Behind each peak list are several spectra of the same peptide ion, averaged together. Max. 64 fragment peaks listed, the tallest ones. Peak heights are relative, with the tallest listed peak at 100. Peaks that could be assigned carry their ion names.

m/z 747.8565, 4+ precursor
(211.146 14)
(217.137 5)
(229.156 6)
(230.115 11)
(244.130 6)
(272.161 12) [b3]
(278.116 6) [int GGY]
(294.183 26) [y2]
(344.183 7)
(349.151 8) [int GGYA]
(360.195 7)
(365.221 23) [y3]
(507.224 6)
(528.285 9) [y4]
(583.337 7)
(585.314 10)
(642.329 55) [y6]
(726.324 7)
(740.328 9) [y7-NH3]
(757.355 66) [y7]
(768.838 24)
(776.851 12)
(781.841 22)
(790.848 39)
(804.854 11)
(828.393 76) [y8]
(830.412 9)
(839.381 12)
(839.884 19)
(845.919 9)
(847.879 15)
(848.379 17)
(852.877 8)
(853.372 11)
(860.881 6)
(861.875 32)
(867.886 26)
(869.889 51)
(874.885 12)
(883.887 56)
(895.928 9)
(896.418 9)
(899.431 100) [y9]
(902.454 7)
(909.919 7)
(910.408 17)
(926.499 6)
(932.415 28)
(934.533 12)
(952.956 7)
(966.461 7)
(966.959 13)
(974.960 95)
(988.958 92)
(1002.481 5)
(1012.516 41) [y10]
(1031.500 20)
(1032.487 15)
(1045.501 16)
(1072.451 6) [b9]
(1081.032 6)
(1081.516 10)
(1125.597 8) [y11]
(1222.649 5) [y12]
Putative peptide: SALMFNLQEPYFTWPLIAADGGYAFK, carrying a potassium ion in place of a proton (+37.956 Da) at an undetermined site (99%)
Protein: Maltose/maltodextrin-binding periplasmic protein (malE, P0AEX9)

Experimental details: The sample originates from Escherichia coli. Ions fragmented via HCD.